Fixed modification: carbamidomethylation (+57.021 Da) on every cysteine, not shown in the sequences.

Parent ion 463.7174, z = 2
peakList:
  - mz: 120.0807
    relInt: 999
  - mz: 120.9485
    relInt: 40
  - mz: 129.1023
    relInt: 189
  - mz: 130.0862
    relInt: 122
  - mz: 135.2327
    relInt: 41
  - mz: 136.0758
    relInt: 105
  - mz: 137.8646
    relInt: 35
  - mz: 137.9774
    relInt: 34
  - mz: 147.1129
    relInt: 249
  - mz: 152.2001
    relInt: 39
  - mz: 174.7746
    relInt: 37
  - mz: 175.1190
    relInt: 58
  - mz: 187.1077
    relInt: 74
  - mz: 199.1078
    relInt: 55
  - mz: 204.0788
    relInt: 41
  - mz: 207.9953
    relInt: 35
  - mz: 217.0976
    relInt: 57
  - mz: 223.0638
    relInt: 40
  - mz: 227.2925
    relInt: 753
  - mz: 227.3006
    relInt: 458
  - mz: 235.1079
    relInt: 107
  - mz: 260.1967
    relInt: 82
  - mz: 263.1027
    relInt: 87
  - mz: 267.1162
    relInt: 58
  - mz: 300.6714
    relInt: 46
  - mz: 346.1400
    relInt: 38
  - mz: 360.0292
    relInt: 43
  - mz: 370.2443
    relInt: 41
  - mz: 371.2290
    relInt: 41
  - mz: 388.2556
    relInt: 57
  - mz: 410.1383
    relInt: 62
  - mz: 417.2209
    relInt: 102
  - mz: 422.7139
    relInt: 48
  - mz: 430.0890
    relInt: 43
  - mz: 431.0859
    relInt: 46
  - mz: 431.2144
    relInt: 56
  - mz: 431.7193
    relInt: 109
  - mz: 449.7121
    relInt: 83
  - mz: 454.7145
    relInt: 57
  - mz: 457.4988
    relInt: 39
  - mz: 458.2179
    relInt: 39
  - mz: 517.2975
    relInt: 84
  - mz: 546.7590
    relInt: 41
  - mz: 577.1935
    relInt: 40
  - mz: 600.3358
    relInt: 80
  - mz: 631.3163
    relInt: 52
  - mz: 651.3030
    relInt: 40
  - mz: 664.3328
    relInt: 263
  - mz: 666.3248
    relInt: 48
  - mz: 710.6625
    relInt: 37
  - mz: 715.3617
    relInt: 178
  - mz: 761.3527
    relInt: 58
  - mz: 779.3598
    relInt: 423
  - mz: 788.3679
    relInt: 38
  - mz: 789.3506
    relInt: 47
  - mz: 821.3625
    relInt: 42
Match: FDM(ox)EQLK
Confidence in the match: secure
Elemental formula: C40H63N9O14S; Precursor error: -1.4 ppm; Intensity explained: 54%; Backbone bonds with an ion: 6 of 6; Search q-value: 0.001; Protein match: Platelet-activating factor acetylhydrolase (PLA2G7, Q13093)
Peak assignments:
120.0807  Imm-F
129.1023  y1-18
130.0862  y1-17
147.1129  y1
235.1079  a2
260.1967  y2
263.1027  b2
346.1400  b3-64
370.2443  y3-18
371.2290  y3-17
388.2556  y3
410.1383  b3
431.7193  p-64^2+
454.7145  p-18^2+
517.2975  y4
600.3358  y5-64
664.3328  y5
715.3617  y6-64
761.3527  y6-18
779.3598  y6

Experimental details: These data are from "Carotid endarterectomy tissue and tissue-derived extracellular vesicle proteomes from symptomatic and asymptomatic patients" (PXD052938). The specimen is from Homo sapiens. The proteins had been digested by trypsin. Recorded with HCD fragmentation (instrument: Orbitrap Exploris 480).